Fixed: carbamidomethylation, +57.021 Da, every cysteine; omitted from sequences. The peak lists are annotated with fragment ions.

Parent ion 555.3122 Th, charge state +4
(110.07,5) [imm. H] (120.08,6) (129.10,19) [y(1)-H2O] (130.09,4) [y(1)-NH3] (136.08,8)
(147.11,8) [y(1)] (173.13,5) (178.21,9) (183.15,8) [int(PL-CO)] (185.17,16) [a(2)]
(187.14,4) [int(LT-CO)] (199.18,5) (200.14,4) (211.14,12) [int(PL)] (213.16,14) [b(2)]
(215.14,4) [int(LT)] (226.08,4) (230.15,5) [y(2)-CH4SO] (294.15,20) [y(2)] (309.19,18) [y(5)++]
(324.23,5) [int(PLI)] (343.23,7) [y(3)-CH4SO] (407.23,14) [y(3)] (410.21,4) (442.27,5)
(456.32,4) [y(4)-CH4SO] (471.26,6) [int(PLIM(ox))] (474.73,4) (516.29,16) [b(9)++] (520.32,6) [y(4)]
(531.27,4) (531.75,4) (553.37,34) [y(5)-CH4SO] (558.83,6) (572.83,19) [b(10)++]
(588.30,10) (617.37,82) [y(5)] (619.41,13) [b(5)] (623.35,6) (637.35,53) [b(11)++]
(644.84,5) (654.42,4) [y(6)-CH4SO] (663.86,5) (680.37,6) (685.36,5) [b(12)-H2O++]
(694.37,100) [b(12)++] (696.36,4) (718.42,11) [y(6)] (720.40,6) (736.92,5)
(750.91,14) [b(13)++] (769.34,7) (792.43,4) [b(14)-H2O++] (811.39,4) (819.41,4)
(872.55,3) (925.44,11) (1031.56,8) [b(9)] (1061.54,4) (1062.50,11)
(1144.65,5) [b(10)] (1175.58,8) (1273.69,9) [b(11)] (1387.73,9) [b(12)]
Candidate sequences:
1) VLLHRPGEELENLTPLIM(ox)K (confidence 0.99)
Mods: oxidation on M18 | Molecular formula: C99H168N26O29S | Error: +0.3 ppm | Residues the ladder does not order: V1-L2, L3-R5, P6-E9

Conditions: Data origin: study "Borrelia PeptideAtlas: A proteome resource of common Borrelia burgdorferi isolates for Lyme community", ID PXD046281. Taxon: Borreliella burgdorferi. Conditions of this sample: run type: fraction series; strain: B31-5A4; extract: total proteome, high pH reversed-phase fractionation; fraction: fraction 9.